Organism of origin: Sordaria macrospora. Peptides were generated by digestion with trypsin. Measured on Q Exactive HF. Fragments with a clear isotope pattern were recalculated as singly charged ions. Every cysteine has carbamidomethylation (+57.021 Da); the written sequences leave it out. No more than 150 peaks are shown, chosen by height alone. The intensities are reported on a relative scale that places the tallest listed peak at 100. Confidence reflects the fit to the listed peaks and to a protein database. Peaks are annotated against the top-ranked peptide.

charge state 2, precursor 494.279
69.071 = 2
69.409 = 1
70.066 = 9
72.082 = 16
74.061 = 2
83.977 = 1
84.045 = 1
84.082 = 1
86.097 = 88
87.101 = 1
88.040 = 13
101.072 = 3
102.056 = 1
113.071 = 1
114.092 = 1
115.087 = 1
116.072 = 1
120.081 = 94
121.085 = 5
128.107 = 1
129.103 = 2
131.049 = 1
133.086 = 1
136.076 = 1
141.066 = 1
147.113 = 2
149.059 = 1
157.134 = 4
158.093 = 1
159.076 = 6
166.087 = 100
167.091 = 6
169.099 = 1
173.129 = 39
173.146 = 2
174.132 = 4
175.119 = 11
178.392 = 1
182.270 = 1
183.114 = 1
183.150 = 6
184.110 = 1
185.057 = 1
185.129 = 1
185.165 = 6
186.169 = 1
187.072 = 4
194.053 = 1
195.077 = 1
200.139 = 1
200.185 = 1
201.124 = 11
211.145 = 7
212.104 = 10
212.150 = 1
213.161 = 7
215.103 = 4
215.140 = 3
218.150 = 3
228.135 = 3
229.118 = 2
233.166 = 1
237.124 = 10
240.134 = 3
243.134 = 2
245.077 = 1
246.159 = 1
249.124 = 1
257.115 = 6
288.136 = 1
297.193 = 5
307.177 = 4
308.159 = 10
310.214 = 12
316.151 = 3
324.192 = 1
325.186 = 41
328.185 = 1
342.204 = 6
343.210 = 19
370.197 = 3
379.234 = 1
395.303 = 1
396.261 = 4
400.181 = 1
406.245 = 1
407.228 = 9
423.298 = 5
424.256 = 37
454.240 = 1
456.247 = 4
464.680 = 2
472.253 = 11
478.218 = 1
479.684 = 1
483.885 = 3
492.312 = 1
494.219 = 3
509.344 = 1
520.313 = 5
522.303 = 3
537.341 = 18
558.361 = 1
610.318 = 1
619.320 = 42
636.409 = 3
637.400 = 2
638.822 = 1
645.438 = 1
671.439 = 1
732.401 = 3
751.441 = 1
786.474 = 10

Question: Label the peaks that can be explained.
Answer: 166.09 is y(1) | 237.12 is y(2) | 212.10 is b(2) | 325.19 is b(3) | 424.26 is b(4) | 537.34 is b(5) | 636.41 is b(6) | 751.44 is b(7) | 195.08 is b(2)-NH3 | 307.18 is b(3)-H2O | 308.16 is b(3)-NH3 | 406.25 is b(4)-H2O | 407.23 is b(4)-NH3 | 520.31 is b(5)-NH3 | 184.11 is a(2) | 297.19 is a(3) | 396.26 is a(4) | 509.34 is a(5) | 159.08 is int(DA-CO) | 183.15 is int(PI-CO) | 185.17 is int(IV-CO) | 187.07 is int(DA) | 211.15 is int(PI) | 213.16 is int(IV) | 215.10 is int(VD) | 310.21 is int(PIV) | 328.19 is int(IVD) | 423.30 is int(PIVI) | 70.07 is imm. P | 72.08 is imm. V | 86.10 is imm. L/I | 88.04 is imm. D | 120.08 is imm. F | 87.10 is imm. L/I isotope | 121.09 is imm. F isotope | 167.09 is y(1) isotope | 186.17 is int(IV-CO) isotope | 212.15 is int(PI) isotope

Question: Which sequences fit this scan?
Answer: NPIVIVDAF
Confidence in the match: very strong
Other contenders: none